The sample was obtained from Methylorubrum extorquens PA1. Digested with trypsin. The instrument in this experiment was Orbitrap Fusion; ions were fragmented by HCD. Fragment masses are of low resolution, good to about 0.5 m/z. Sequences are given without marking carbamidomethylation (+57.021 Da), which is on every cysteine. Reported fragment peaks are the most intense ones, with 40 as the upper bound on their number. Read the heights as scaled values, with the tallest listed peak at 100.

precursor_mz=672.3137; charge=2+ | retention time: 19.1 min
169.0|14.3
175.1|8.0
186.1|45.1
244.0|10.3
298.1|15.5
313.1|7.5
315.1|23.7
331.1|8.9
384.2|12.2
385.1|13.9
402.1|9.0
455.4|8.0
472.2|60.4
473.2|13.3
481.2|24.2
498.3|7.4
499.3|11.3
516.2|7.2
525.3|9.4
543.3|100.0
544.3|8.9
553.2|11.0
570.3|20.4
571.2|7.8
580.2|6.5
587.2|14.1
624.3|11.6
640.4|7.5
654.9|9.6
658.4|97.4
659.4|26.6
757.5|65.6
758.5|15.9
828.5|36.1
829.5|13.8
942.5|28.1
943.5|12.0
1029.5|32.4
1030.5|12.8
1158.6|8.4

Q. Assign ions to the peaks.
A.
169.0 → b2-NH3
175.1 → y1
186.1 → b2
298.1 → b3-NH3
315.1 → b3
384.2 → b4-H2O
385.1 → b4-NH3
402.1 → b4
472.2 → y4
473.2 → y4 iso1
498.3 → b5-H2O
499.3 → b5-NH3
516.2 → b5
525.3 → y5-H2O
543.3 → y5
544.3 → y5 iso1
570.3 → b6-NH3
571.2 → b6-NH3 iso1
580.2 → y11^2+
587.2 → b6
640.4 → y6-H2O
658.4 → y6
659.4 → y6 iso1
757.5 → y7
758.5 → y7 iso1
828.5 → y8
829.5 → y8 iso1
942.5 → y9
943.5 → y9 iso1
1029.5 → y10
1030.5 → y10 iso1
1158.6 → y11

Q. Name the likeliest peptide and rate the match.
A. ANESNAVDAPAER
Certainty: confident
Could also be: -